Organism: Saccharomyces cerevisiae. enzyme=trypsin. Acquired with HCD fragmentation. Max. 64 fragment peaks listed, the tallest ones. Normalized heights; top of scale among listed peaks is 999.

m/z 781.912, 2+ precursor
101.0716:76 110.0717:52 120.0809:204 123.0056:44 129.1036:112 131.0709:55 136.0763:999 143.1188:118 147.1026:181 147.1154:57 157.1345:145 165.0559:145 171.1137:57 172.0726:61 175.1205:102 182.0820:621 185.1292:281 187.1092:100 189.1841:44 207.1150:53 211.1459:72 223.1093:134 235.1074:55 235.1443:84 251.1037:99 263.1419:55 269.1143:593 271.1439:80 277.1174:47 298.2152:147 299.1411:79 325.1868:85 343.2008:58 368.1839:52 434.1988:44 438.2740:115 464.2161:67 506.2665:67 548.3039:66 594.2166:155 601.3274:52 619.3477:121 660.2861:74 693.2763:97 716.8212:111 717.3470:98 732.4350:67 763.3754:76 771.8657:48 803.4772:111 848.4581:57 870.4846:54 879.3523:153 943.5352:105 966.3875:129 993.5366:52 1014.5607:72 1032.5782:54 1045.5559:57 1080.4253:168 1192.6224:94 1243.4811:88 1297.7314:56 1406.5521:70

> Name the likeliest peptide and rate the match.
ALLYSALAGTAYVSY (secure, 99%)

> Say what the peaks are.
136.0763 -> imm. Y, 182.0820 -> y1, 269.1143 -> y2, 185.1292 -> b2, 298.2152 -> b3, 157.1345 -> a2, 619.3477 -> b6, 803.4772 -> b8, 943.5352 -> b10-H2O, 187.1092 -> int. VS, 251.1037 -> y2-H2O, 235.1443 -> int. YV-CO, 1014.5607 -> b11-H2O, 732.4350 -> b7, 343.2008 -> int. SALA, 235.1074 -> int. AY, 263.1419 -> int. YV, 1032.5782 -> b11, 207.1150 -> int. AY-CO, 368.1839 -> y3

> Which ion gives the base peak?
The signal at m/z 136.0763 corresponds to imm. Y, namely the immonium ion of tyrosine.

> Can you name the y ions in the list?
y1, y2 and y3.